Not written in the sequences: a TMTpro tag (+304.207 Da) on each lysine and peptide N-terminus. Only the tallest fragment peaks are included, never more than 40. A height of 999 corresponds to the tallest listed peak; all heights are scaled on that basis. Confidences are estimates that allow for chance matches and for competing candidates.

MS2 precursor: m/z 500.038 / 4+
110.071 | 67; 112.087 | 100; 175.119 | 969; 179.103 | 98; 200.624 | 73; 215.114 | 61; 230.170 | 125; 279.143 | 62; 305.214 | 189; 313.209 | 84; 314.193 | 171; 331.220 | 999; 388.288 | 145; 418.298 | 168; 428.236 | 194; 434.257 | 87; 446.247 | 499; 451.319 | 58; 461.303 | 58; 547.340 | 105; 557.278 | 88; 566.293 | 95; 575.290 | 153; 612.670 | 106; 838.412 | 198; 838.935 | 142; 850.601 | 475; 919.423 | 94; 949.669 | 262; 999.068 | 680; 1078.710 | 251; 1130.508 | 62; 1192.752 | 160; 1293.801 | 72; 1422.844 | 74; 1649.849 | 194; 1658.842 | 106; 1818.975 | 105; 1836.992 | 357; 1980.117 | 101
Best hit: IKVENTEEN(+0.98)RR
ID confidence: 99%
PTMs: deamidation on N9 | Chemical formula: C72[13C]14H147N21[15N]4O28 | Calculated monoisotopic mass: 1996.1198 Da | Explained intensity: 73% | Protein's organism: Mus musculus | Order not fixed by the main ion series: none
Peak assignments:
112.087	immonium R-NH3
175.119	y_1
215.114	y_3-NH3++
279.143	y_4-H2O++
305.214	whole tag
313.209	y_2-H2O
314.193	y_2-NH3
331.220	y_2
418.298	b_1
428.236	y_3-H2O
446.247	y_3
557.278	y_4-H2O
575.290	y_4
850.601	b_2
919.423	y_7
949.669	b_3
999.068	parent++
1078.710	b_4
1130.508	y_9-NH3
1192.752	b_5
1293.801	b_6
1422.844	b_7

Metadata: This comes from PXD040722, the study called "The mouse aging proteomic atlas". Species of origin: Mus musculus. Sample conditions: strain: C57BL/6J; genotype: wild type; mixed in run: ages 6, 15, 24 and 30 months. Proteolytic enzyme: trypsin. The mass spectrometer was Orbitrap Fusion Lumos.